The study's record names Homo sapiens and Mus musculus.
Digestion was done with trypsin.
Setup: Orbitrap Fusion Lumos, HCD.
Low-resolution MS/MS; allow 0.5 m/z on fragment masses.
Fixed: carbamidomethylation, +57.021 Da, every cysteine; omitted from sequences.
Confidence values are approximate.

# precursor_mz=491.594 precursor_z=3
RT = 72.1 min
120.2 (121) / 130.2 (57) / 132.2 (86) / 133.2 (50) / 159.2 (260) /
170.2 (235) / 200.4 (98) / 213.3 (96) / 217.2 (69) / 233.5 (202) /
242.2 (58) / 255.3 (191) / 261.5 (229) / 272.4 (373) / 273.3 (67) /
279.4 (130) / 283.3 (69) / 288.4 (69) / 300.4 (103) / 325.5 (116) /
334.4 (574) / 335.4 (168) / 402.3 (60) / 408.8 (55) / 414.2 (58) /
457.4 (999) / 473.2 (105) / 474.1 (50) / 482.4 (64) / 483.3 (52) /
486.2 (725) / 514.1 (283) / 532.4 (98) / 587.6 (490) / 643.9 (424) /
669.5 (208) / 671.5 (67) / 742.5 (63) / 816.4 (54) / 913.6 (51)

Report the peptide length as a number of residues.
The peptide has 11 residues.

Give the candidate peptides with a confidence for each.
  WLFLPFHDELR | confident, 99%

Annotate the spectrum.
y2+ +LR = 288.4, y4+ +DE = 532.4, y5+ +H = 669.5, y6+ +F = 816.4, y6++ = 408.8, y7+ +P = 913.6, y7++ = 457.4, y8++ +L = 514.1, y9++ +F = 587.6, y10++ +L = 643.9, b2+ +WL = 300.4, a2+ = 272.4, immonium F = 120.2, immonium W = 159.2